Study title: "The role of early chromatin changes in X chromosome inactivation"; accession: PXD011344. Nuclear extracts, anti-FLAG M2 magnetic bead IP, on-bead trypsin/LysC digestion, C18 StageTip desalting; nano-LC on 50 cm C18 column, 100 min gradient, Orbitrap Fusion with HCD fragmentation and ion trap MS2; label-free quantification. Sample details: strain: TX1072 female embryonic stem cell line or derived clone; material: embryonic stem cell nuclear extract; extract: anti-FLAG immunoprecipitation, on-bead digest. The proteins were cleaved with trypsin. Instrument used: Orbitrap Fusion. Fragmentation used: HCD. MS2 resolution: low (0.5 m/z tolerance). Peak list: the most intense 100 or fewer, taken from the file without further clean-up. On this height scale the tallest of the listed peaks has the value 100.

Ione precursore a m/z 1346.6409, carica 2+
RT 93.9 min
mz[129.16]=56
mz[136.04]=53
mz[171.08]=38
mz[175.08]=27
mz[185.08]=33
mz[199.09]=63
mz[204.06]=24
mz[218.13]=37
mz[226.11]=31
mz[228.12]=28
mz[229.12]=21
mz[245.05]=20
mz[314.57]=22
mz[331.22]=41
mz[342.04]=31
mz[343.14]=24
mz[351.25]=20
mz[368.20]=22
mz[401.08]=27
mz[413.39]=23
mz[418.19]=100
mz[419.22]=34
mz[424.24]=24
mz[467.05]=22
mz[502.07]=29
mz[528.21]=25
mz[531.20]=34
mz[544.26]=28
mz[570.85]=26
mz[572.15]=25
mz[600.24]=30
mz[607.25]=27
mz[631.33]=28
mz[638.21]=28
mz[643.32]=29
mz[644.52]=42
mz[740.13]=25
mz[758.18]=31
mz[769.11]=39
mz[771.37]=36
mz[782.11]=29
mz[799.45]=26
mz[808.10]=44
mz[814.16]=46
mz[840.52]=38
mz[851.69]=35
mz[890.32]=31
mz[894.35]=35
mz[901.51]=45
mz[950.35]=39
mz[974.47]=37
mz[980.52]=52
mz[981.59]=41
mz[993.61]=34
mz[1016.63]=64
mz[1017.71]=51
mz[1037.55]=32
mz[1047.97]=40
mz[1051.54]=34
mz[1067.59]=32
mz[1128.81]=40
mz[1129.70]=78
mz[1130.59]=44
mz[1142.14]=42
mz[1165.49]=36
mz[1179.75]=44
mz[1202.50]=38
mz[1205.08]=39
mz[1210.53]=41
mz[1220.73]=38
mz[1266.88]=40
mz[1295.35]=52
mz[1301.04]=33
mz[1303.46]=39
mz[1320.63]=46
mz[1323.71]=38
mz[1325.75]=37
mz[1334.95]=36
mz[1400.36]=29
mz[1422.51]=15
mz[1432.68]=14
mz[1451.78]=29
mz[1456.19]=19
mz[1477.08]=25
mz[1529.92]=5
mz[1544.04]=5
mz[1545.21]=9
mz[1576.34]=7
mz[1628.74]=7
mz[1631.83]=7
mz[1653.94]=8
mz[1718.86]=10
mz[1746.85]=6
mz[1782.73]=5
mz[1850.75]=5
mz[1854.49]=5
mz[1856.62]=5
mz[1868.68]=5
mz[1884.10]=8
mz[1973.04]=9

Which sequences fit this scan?
VVIDSDTEDSGSDENLDQELLSLAK
Confidence: 99%
Other possibilities: none close

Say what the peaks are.
218.13 y2, 331.22 y3, 418.19 y4, 531.20 y5, 644.52 y6, 901.51 y8, 1016.63 y9, 1129.70 y10, 1631.83 y15, 1718.86 y16, 199.09 b2, 974.47 b9, 1320.63 b13, 129.16 y1-H2O, 171.08 a2, 419.22 y4 13C, 1017.71 y9 13C, 1130.59 y10 13C

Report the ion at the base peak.
Identity of m/z 418.19: y4 - the last 4 residues (SLAK), charge 1+.

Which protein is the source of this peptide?
RNA polymerase-associated protein RTF1 homolog (Rtf1, A2AQ19), residues 54 to 78.